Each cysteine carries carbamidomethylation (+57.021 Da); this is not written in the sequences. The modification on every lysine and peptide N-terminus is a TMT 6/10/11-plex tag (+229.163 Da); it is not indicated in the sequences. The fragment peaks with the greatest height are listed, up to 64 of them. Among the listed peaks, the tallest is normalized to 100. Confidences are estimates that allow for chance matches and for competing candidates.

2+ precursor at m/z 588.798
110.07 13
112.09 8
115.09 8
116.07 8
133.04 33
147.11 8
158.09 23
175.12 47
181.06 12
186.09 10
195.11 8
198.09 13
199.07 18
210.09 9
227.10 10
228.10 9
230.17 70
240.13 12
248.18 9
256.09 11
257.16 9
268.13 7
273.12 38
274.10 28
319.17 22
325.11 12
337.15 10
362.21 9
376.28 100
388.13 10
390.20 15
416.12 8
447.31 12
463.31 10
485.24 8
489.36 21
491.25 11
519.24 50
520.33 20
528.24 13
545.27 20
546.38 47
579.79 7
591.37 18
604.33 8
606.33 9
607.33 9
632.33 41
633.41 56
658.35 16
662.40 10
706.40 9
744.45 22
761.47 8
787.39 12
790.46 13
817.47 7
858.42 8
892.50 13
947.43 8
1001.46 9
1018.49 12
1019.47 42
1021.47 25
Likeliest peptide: CEIPEGSR (prob. 99%)
Theoretical neutral mass: 1175.5808 Da
Bonds covered: 5 of 7
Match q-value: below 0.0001
Source protein: Pleckstrin homology domain-containing family G member 2 (PLEKHG2, Q9H7P9)
Position in protein: 648-655
Precursor neutral mass: 1175.581 Da
Stretches of unproven order: P4-E5, G6-S7
Annotation:
| m/z | ion |
|---|---|
| 230.17 | intact tag |
| 519.24 | b2 |
| 175.12 | y1 |
| 632.33 | b3 |
| 133.04 | immonium C(cam) |
| 274.10 | int EGS |
| 158.09 | y1-NH3 |
| 319.17 | y3 |
| 545.27 | y5 |
| 658.35 | y6 |
| 390.20 | b1 |
| 528.24 | y5-NH3 |
| 787.39 | y7 |
| 256.09 | int EGS-H2O |
| 491.25 | a2 |
| 362.21 | a1 |
| 604.33 | a3 |
| 858.42 | b5 |
| 112.09 | immonium R-NH3 |
| 579.79 | precursor-H2O^2 |

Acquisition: The origin of the sample is Homo sapiens. Experimental condition: strain: HEK293; material: cell lysate; treatment: anti-myc co-immunoprecipitation (PMP22 bait); extract: anti-myc immunoprecipitate; method: TMT 6-plex, MudPIT LC-MS/MS. Proteins were digested with trypsin. Fragmentation type: HCD.